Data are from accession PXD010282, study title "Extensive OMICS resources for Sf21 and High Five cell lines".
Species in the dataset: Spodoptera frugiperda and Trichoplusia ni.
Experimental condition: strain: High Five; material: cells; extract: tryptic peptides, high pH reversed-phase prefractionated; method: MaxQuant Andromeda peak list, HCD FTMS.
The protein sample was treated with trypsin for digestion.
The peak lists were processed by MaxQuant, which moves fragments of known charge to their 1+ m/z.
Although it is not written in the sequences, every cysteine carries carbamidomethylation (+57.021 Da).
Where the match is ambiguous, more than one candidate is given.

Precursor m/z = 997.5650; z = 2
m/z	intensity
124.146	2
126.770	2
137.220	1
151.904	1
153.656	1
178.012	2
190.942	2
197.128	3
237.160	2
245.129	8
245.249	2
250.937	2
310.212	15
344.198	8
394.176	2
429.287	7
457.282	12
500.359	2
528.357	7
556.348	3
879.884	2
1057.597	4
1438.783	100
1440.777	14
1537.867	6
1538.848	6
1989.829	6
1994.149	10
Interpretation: FPVLVPFHSLNQDLLVR, probability 90%
Modifications: none | Cleavages seen: 6 of 16 | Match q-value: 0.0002 | Precursor neutral mass: 1993.115 Da
Identified fragments:
197.128,int(PV)
245.129,b2
310.212,int(PVL)
344.198,b3
429.287,a4
457.282,b4
500.359,y4
528.357,a5
556.348,b5
1057.597,y9
1438.783,y12
1537.867,y13